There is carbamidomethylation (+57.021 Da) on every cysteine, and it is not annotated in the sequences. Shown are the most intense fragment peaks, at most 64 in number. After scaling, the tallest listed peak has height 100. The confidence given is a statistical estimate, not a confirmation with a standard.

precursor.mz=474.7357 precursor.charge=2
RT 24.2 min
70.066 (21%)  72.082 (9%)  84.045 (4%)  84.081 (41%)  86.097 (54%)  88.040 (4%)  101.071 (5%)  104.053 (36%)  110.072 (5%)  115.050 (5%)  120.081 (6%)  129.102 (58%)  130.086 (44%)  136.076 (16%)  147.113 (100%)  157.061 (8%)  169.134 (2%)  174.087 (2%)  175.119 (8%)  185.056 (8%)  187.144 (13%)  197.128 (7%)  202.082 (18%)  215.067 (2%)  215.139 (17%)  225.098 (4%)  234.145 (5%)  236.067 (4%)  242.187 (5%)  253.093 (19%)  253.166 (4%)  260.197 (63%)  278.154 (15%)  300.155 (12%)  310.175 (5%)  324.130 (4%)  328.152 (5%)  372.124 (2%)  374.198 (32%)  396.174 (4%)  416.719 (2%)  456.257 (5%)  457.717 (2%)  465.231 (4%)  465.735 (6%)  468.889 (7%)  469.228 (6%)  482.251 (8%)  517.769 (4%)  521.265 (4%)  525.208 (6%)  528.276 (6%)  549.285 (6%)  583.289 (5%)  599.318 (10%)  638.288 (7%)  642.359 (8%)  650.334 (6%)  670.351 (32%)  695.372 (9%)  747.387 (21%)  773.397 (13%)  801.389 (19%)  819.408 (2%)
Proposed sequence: SNPTESVSK
Estimated confidence: almost certain
PTMs: none | Molecular formula: C38H65N11O17 | Share of listed intensity explained: 44% | Backbone bonds with an ion: 5 of 8 | Source protein: Motile sperm domain-containing protein 2 (Mospd2, Q9CWP6) | Location: 294-302 | Protein's organism: Mus musculus | Stretches of unproven order: S1-N2, E5-V7
Peak labels:
- P immonium, 70.066
- V immonium, 72.082
- E-H2O immonium, 84.045
- K-NH3 immonium, 84.081
- y1-H2O, 129.102
- y1-NH3, 130.086
- y1, 147.113
- a2, 174.087
- b2-NH3, 185.056
- b2, 202.082
- y2, 234.145
- PTE internal, 328.152
- y7++, 374.198
- precursor-H2O++, 465.735
- y5, 549.285
- y6, 650.334
- y7, 747.387

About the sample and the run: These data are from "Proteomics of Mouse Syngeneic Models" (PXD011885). organism=Mus musculus. Conditions of this sample: strain: MC38; tumor type: colorectal cancer; extract: membrane-enriched fraction. The proteins were cleaved with trypsin. Peptides were fragmented with HCD and the spectra were recorded on Q Exactive.